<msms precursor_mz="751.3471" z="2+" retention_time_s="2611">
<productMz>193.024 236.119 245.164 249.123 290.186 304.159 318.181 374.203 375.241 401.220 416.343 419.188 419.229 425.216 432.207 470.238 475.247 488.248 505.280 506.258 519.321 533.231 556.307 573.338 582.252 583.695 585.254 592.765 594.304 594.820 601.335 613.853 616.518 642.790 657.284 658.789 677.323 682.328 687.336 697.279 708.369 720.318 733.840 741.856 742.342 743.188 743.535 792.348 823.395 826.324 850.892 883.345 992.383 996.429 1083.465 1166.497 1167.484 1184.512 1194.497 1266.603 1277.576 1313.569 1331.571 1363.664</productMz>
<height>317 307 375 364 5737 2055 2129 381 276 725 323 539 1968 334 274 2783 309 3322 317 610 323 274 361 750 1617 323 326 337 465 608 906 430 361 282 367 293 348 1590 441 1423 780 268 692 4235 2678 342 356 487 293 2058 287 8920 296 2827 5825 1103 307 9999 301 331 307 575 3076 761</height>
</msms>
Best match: (cam)-IFTSIGEDYDER
Estimated probability: 80%
Neutral mass: 1500.680 Da
Peak assignments: 249.123 internal FT, 290.186 a2, 304.159 y2, 318.181 b2, 401.220 b3-H2O, 419.188 y3, 419.229 b3, 488.248 b4-H2O, 506.258 b4, 533.231 y9-H2O++, 582.252 y4, 592.765 y10++, 601.335 b5-H2O, 657.284 y11-H2O++, 697.279 y5, 742.342 p-H2O++, 826.324 y6, 883.345 y7, 996.429 y8, 1083.465 y9, 1166.497 y10-H2O, 1167.484 y10-NH3, 1184.512 y10, 1313.569 y11-H2O, 1331.571 y11

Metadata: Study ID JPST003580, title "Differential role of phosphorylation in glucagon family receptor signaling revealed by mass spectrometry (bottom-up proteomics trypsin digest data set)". organism=Homo sapiens. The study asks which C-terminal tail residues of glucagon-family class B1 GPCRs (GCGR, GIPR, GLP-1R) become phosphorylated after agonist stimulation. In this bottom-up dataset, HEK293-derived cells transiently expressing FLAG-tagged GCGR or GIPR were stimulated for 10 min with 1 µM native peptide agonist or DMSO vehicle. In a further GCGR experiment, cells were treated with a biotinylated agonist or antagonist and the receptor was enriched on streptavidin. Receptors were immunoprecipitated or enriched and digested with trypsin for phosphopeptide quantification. The sample: strain: FreeStyle 293-F; material: cells; treatment: biotinylated GCGR agonist; dose: 1 µM; time: 10 min. The digest was prepared with trypsin.